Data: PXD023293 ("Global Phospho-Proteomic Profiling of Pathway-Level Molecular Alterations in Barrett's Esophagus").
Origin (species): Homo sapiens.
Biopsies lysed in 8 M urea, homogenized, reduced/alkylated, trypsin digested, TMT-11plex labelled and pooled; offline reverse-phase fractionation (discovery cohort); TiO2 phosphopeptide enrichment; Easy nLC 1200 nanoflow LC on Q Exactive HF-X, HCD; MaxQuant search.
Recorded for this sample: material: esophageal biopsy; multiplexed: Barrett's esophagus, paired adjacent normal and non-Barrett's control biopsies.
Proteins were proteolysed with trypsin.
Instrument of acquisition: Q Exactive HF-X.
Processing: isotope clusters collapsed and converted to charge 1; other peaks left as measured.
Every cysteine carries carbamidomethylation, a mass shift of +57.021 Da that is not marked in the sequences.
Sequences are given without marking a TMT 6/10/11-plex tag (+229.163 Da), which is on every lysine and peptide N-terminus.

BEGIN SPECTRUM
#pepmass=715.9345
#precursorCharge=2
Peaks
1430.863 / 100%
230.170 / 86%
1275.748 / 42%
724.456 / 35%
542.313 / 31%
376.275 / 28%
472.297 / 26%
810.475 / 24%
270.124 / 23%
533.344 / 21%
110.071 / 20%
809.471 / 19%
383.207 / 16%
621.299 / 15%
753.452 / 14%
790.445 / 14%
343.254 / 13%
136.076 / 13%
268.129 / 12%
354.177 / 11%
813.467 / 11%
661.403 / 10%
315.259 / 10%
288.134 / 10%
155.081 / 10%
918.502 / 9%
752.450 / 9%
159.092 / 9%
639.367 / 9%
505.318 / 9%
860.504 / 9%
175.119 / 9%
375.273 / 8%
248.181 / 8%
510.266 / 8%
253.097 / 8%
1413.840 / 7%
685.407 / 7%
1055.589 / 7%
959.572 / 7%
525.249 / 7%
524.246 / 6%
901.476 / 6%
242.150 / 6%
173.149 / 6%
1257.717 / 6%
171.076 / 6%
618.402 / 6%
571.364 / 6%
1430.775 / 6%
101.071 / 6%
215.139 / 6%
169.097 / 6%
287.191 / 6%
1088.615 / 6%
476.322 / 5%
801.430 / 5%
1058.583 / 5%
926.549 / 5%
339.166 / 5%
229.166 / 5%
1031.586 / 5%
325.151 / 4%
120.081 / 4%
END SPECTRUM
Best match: LEVNQLEK
Assignment confidence: 99%
Modifications: only the fixed ones
Formula: C58[13C]8H113N13[15N]2O19
Matched intensity: 39%
Backbone bonds with an ion: 7 of 7
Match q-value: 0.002
Protein match: Lumican (LUM, P51884)
Organism: Homo sapiens
Neutral mass: 1429.854 Da
Labelled peaks: p (1430.863), intact tag (230.170), y1 (376.275), b2 (472.297), b1 (343.254), b5 (813.467), a1 (315.259), y2 (505.318), y5 (860.504), b4 (685.407), b7 (1055.589), y6 (959.572), y3 (618.402), b3 (571.364), imm. Q (101.071), y7 (1088.615), b6 (926.549)